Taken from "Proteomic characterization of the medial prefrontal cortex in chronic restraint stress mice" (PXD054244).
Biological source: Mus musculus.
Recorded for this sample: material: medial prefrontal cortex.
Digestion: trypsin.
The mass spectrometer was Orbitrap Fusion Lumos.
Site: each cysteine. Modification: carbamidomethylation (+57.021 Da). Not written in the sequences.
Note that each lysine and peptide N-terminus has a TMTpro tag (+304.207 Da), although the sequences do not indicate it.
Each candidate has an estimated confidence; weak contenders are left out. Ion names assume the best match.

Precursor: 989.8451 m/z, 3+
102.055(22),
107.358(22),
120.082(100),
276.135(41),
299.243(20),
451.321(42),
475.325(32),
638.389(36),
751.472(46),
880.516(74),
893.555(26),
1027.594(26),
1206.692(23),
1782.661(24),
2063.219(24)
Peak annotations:
y1+	451.321
b2+	475.325
b3+	638.389
b4+	751.472
b5+	880.516
b6+	1027.594
immonium E	102.055
immonium F	120.082
ID: VAYIEFPPPPPLDADQMESDK
Reliability: 0.90
Calculated mass: 2966.5233 Da
Precursor error: -3.3 ppm
Intensity explained: 68%
Bonds covered: 6 of 20
Taxon: Mus musculus
Neutral mass: 2966.513 Da
Order taken from the database: V1-A2, P7-D20